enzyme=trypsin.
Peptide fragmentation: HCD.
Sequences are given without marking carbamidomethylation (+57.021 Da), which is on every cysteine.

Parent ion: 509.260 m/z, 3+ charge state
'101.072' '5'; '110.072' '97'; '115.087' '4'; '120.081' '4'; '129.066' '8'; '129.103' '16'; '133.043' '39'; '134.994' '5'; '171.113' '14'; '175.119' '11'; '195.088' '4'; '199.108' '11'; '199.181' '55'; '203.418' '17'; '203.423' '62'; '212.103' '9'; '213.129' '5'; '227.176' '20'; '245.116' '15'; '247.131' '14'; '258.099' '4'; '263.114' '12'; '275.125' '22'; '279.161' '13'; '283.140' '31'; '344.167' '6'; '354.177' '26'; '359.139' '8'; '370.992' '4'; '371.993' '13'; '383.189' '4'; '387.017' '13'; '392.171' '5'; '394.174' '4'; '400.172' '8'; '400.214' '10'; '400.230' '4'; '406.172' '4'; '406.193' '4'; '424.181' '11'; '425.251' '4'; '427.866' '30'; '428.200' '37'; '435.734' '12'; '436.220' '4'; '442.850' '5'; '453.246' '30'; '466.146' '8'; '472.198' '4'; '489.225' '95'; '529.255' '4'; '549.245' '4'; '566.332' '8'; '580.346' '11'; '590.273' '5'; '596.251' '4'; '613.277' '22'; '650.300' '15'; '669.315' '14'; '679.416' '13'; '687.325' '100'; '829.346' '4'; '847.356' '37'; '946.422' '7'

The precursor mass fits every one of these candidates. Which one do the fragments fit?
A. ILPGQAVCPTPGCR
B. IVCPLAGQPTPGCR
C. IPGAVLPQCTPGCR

Option A, ILPGQAVCPTPGCR. Counting the matched b and y ions gives 14 for A, 7 for B and 5 for C.

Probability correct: 99%
Annotated peaks: 175.12 -> y_1 +R, 392.17 -> y_3 +GC, 489.23 -> y_4 +P, 245.12 -> y_4^2, 590.27 -> y_5 +T, 687.33 -> y_6 +P, 344.17 -> y_6^2, 847.36 -> y_7 +C, 424.18 -> y_7^2, 946.42 -> y_8 +V, 650.30 -> y_12^2, 227.18 -> b_2 +IL, 580.35 -> b_6, 679.42 -> b_7 +V, 472.20 -> y_4-NH3, 669.32 -> y_6-H2O, 829.35 -> y_7-H2O, 199.18 -> a_2, 283.14 -> int(PGQ), 354.18 -> int(PGQA), 359.14 -> int(CPT), 428.20 -> int(AVCP), 453.25 -> int(PGQAV), 613.28 -> int(PGQAVC), 101.07 -> immonium Q, 133.04 -> immonium C(cam)